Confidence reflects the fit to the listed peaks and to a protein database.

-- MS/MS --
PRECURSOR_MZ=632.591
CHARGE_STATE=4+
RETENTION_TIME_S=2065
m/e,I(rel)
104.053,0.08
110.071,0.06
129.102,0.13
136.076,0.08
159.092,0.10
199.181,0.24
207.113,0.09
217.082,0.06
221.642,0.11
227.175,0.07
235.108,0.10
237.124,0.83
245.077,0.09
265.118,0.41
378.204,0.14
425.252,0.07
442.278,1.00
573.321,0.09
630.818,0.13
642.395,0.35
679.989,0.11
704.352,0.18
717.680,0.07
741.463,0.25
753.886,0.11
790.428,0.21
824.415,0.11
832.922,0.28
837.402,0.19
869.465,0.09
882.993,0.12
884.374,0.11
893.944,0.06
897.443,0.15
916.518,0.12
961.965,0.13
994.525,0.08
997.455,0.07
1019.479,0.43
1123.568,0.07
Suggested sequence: IKFGSAWPGENKDNEIVSIPGLR
Confidence: 60%
Neutral mass: 2526.335 Da
Fragment ions: 442.278 (y4), 221.642 (y4^2), 642.395 (y6), 741.463 (y7), 869.465 (y16^2), 790.428 (b7), 837.402 (b15^2), 893.944 (b16^2), 425.252 (y4-17), 159.092 (imm. W)

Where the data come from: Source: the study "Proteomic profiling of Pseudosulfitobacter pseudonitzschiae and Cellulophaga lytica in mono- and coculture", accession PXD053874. Species in the dataset: Cellulophaga lytica and Pseudosulfitobacter pseudonitzschiae. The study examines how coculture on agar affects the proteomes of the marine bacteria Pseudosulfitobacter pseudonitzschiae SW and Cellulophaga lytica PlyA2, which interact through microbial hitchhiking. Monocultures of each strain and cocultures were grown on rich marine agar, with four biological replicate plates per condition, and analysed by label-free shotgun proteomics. Recorded for this sample: material: cells from agar colonies; medium: RMAR agar (1.2% agar). The proteins underwent trypsin digestion. Recorded with HCD fragmentation (instrument: Orbitrap Exploris 480).